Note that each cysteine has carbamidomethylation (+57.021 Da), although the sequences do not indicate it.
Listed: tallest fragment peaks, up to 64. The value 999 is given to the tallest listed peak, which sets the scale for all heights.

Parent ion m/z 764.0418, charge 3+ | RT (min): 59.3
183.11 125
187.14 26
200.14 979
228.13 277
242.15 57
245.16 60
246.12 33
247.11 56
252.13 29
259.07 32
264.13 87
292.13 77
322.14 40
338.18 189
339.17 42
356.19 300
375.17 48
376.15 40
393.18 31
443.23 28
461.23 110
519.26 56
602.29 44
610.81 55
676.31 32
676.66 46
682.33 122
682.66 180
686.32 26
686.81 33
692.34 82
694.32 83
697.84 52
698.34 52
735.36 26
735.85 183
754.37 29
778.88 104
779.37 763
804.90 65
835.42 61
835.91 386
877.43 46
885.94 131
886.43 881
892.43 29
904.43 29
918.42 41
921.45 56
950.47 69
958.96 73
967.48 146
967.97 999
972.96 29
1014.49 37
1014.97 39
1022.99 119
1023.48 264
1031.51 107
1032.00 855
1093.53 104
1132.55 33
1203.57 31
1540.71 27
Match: NIQYTISSYAVQ[Deamidated]ARPSGDRY, 95%
Modifications: deamidation on Q12
Molecular formula: C100H152N28O34
Precursor error: +0.4 ppm
Matched intensity: 79%
Protein: Ribulose bisphosphate carboxylase small subunit (rbcS, P24395)
Location: 120-139
Species: Ectocarpus siliculosus
Peak identities: 338.18: y2 +RY, 694.32: y6, 921.45: y8 +AR, 461.23: y8^2, 610.81: y11^2 +AVQ[Deamidated], 692.34: y12^2 +Y, 735.85: y13^2 +S, 779.37: y14^2 +S, 835.91: y15^2 +I, 886.43: y16^2 +T, 967.97: y17^2 +Y, 1032.00: y18^2 +Q, 228.13: b2 +NI, 356.19: b3 +Q, 519.26: b4 +Y, 247.11: y4-17^2, 676.31: y6-18, 904.43: y8-17, 1203.57: y11-17, 1540.71: y14-17, 877.43: y16-18^2, 958.96: y17-18^2, 1022.99: y18-18^2, 1023.48: y18-17^2, 602.29: b5-18, 200.14: a2, 242.15: internal IQ, 264.13: internal QY-28, 292.13: internal QY, 322.14: internal SYA, 375.17: internal QYT-18, 393.18: internal QYT

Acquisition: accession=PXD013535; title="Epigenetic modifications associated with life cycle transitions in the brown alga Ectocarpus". The sample analysed here came from Ectocarpus siliculosus. Recorded for this sample: strain: Ec32; material: histones from isolated nuclei; extract: acid-extracted histones, SDS-PAGE gel band, protease digest. The proteins had been digested by trypsin. The instrument in this experiment was Q Exactive HF-X; ions were fragmented by HCD.